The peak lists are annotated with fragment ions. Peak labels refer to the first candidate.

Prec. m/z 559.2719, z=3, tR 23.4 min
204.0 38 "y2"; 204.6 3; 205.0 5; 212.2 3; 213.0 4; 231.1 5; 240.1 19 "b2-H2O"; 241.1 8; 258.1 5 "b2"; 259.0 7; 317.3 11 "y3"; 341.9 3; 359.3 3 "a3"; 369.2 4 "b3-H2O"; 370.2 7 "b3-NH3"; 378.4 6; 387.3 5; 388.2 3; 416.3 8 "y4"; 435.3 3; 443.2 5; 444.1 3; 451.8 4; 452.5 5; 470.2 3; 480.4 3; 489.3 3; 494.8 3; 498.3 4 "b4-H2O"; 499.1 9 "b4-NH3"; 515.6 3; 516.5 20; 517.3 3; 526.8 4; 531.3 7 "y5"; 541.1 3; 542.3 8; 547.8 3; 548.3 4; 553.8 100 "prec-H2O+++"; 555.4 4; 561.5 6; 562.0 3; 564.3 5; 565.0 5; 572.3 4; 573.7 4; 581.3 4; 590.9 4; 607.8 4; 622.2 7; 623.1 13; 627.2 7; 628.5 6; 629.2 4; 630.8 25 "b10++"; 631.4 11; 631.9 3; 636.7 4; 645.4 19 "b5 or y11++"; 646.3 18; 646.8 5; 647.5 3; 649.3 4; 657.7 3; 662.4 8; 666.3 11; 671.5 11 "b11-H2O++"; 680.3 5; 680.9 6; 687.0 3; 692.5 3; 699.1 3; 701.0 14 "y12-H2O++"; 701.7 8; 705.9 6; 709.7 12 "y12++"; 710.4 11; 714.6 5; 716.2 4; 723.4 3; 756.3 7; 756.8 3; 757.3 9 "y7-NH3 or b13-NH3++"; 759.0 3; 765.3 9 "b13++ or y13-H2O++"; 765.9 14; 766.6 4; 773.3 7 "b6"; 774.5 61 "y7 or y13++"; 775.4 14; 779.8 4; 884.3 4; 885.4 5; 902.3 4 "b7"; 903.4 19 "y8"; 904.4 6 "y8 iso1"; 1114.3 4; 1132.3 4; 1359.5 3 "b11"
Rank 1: KEEEEKEQDDVLGK
P(correct): 0.99
Close rivals: n/a
Modified residues: none; Molecular formula: C69H114N18O30; Precursor error: -0.6 ppm; Explained intensity: 51%; Cleavages seen: 7 of 13; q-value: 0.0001

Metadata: The sample was obtained from Arabidopsis thaliana. Immunoprecipitation of tagged DCS proteins, on-bead Lys-C/trypsin digestion, StageTip cleanup; Easy-nLC 1200 with a 35 cm C18 column, 75 min gradient; Orbitrap Eclipse DDA with HCD fragmentation and ion-trap MS2. The sample: genotype: DCS5 overexpression (YFP tag); treatment: immunoprecipitation bait DCS5 (YFP tag). Protease: trypsin. Peptide fragmentation: HCD. Fragments were measured at unit resolution, so match them within 0.5 m/z.